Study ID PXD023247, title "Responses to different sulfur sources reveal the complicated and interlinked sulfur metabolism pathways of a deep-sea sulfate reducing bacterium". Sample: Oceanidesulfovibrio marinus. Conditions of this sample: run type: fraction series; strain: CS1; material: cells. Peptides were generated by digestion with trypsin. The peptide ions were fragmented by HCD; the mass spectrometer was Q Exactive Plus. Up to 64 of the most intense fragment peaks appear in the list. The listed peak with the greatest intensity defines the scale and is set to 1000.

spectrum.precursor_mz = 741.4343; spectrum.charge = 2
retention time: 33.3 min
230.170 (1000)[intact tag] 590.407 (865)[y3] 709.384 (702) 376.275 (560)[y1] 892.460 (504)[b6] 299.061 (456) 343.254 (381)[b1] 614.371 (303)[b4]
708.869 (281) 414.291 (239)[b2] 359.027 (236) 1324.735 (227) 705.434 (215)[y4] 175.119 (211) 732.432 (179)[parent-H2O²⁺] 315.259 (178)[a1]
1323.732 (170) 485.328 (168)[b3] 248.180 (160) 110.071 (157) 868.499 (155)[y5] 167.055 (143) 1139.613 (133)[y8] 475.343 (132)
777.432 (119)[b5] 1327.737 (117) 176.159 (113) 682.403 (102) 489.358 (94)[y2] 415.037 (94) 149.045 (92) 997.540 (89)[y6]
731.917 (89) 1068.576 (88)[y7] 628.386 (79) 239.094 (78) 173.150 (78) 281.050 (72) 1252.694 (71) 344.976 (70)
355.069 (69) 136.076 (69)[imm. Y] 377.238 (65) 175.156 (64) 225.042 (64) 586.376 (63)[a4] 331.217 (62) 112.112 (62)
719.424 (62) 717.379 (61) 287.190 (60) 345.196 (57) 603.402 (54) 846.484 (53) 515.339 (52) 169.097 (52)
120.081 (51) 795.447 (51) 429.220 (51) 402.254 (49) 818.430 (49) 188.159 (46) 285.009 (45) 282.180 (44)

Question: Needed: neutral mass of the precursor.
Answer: 1480.854 Da, found by subtracting 1.00728 from the m/z and multiplying the difference by 2.

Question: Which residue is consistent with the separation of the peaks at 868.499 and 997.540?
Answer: Taking the difference yields 129.041, in agreement with glutamate (E), residue mass 129.043.

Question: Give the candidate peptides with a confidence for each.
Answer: (tmt)-LAAEYN(deam)TLK(tmt), probability 0.99

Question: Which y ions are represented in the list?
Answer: y1, y2, y3, y4, y5, y6, y7 and y8.

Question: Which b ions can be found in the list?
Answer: b1, b2, b3, b4, b5 and b6.

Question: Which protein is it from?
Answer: Polysaccharide biosynthesis tyrosine autokinase (E8L03_20185, A0ABX6NK86), residues 391 to 399.